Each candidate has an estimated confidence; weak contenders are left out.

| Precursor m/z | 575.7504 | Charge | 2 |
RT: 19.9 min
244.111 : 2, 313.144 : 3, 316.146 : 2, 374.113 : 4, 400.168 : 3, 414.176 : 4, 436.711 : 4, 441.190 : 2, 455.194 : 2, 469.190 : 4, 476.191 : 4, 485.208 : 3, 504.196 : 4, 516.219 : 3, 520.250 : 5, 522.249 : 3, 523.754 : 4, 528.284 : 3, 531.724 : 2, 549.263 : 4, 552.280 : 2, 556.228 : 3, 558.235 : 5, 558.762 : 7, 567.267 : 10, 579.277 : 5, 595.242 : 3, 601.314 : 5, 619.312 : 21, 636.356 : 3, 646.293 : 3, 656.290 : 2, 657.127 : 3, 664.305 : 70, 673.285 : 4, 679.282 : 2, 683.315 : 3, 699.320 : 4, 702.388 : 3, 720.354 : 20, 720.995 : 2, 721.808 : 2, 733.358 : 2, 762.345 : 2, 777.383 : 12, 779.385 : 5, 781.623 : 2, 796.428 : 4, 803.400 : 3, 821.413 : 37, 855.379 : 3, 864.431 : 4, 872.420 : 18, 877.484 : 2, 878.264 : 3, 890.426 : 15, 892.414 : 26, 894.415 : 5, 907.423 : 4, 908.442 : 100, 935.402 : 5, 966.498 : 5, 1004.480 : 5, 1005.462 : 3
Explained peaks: y(4)+ (520.25), y(6)+ (664.31), y(7)+ (777.38), y(8)+ (892.41), b(3)+ (374.11), y(6)-H2O+ (646.29), b(4)-H2O+ (469.19), b(5)-H2O+ (556.23), internal DIS (316.15)
Likeliest peptide: EEDISGMVDR (0.90)
Chemical formula: C45H75N13O20S
Theoretical neutral mass: 1149.4972 Da
Precursor error: -9.5 ppm
Matched intensity: 25%
Bonds covered: 4 of 9
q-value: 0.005
From protein: GYF domain-containing protein (PDIGIT_LOCUS7171, A0A9W4XV68)

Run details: The sample under study is from Periconia digitata. Sample details: strain: Y3 (CNCM I-4278); material: mycelium. Protease: trypsin. MS instrument: timsTOF Pro.